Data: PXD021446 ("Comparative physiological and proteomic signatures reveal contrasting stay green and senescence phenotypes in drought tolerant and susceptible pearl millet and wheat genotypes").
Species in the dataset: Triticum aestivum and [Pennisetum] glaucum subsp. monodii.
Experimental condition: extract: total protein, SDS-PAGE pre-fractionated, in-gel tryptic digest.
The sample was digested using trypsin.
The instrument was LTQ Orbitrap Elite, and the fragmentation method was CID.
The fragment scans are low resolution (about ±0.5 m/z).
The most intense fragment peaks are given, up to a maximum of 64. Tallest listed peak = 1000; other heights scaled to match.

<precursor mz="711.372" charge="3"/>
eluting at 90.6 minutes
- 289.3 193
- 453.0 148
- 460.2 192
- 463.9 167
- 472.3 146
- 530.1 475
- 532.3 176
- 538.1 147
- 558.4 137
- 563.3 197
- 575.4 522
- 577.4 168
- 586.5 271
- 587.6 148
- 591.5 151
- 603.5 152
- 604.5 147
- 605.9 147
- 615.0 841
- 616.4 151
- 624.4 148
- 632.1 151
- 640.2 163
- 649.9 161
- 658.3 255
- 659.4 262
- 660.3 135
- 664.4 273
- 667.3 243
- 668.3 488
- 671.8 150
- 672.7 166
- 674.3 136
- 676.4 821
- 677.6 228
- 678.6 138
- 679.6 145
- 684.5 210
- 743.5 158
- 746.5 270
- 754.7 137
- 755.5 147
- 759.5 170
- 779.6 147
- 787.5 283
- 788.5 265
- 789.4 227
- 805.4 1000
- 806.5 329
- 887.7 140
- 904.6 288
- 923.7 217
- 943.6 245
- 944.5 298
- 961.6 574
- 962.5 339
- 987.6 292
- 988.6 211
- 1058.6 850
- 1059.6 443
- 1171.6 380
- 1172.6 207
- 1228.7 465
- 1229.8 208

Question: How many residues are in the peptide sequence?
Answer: It contains 21 residues.

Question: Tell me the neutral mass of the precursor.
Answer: The m/z less the proton mass (1.00728), all multiplied by 3, is 2131.094 Da.

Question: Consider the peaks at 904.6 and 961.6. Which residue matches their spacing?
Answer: Taking the difference yields 57.0, in agreement with glycine (G), residue mass 57.0.

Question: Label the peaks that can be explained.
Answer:
  289.3 y3 +GGR
  575.4 y5 +DK(+43.01)
  676.4 y6 +T
  805.4 y7 +E
  904.6 y8 +V
  961.6 y9 +G
  538.1 y10^2+ +I
  532.3 b5
  759.5 b8 +GIG
  987.6 b10 +LD
  1058.6 b11 +A
  530.1 b11^2+
  1171.6 b12 +I
  586.5 b12^2+
  1228.7 b13 +G
  615.0 b13^2+
  664.4 b14^2+ +V
  779.6 b16^2+ +ET
  659.4 y6-NH3
  787.5 y7-H2O
  944.5 y9-NH3
  684.5 b7-H2O
  577.4 b12-H2O^2+
  660.3 y6-NH3 13C
  806.5 y7 13C
  962.5 y9 13C
  988.6 b10 13C
  1059.6 b11 13C
  1172.6 b12 13C
  1229.8 b13 13C

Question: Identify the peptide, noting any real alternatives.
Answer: VPYTAGIGLDAIGVETDK(+43.01)GGR
How sure: 90%

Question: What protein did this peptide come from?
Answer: Dihydrolipoyl dehydrogenase (LOC123114079, W5A874, Triticum aestivum), residues 310 to 330; it is shared, with other genes numbering 1.

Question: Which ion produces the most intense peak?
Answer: Identity of m/z 805.4: y7 - the last 7 residues (ETDKGGR), charge 1+.